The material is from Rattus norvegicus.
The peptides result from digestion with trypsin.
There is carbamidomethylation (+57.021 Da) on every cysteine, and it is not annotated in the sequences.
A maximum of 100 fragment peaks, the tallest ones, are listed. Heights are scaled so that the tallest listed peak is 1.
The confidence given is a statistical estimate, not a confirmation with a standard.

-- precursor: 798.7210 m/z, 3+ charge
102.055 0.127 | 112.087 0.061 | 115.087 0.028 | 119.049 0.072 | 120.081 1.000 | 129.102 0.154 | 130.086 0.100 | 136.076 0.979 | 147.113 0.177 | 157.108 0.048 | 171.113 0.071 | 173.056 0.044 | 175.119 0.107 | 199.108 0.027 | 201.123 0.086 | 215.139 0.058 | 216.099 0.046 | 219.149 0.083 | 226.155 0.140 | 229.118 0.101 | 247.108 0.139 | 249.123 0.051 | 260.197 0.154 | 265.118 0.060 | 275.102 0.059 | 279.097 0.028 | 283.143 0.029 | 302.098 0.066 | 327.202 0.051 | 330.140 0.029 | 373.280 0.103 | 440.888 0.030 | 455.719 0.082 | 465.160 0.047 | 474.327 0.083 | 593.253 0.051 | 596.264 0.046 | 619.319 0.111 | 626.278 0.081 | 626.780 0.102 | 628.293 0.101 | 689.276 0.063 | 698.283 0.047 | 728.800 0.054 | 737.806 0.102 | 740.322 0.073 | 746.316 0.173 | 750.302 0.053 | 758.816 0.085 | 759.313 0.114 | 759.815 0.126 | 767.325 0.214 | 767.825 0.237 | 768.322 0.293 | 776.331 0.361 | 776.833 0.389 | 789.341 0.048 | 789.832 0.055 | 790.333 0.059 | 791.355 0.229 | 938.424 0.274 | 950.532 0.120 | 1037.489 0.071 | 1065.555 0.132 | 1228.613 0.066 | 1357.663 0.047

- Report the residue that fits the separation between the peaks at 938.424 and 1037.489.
  Observed 99.065, residue mass 99.068, matched to valine (V).

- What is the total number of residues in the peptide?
  21 residues.

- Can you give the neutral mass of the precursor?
  Using (m/z − 1.00728) × 3, the mass is 2393.141 Da.

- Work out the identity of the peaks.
  y1 +K = 147.113, y2 +L = 260.197, y3 +I = 373.280, y4 +T = 474.327, y9 = 950.532, y10 +D = 1065.555, y11 +Y = 1228.613, y12 +E = 1357.663, b2 +TP = 199.108, b3 +K = 327.202, b6 +DGE = 628.293, b7 +Y = 791.355, b8 +F = 938.424, b9 +V = 1037.489, y1-H2O = 129.102, y1-NH3 = 130.086, a2 = 171.113, int DG = 173.056, int VE-CO = 201.123, int TI = 215.139, int NT = 216.099, int PK = 226.155, int VE = 229.118, int TF = 249.123, int YD = 279.097, int DGE = 302.098, int GGNT = 330.140, int DGEY = 465.160, immonium E = 102.055, immonium F = 120.081, immonium Y = 136.076

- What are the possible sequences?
  TPKDGEYFVEYDGGNTFTILK
How sure: 99%